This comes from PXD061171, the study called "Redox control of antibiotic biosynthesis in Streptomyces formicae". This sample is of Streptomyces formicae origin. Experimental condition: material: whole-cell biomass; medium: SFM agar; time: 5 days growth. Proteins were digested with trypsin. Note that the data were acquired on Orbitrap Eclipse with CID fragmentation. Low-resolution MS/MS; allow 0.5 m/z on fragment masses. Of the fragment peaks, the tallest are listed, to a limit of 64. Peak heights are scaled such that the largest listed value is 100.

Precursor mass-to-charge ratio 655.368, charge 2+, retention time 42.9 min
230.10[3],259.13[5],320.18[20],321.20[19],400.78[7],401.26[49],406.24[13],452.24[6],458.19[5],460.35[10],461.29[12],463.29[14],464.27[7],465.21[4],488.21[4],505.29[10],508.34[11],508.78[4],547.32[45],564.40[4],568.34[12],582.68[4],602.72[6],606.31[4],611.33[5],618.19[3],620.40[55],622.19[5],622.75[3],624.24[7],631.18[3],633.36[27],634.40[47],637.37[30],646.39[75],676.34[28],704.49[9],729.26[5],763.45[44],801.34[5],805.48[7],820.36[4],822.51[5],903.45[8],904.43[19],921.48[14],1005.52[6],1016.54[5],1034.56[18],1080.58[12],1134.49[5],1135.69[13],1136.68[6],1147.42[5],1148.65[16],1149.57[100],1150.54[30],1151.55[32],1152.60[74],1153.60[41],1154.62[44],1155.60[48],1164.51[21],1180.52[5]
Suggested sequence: [TMTpro]-TVEEGTITR
Certainty: firm
PTMs: a TMTpro tag on the N-terminus
Calculated monoisotopic mass: 1308.7210 Da
Share of listed intensity explained: 31%
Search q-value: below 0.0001
Protein match: histidine kinase (KY5_1134c, A0A291Q3G5)
Protein positions: 136-144
Measured neutral mass: 1308.721 Da
Residues the ladder does not order: none
Labelled peaks: {"547.32": "y5", "676.34": "y6", "805.48": "y7", "904.43": "y8", "406.24": "b1", "505.29": "b2", "634.40": "b3", "763.45": "b4", "820.36": "b5", "921.48": "b6", "1034.56": "b7", "1135.69": "b8", "259.13": "y2-NH3", "903.45": "b6-H2O", "1016.54": "b7-H2O", "606.31": "a3", "646.39": "p-H2O++", "1136.68": "b8 M+1"}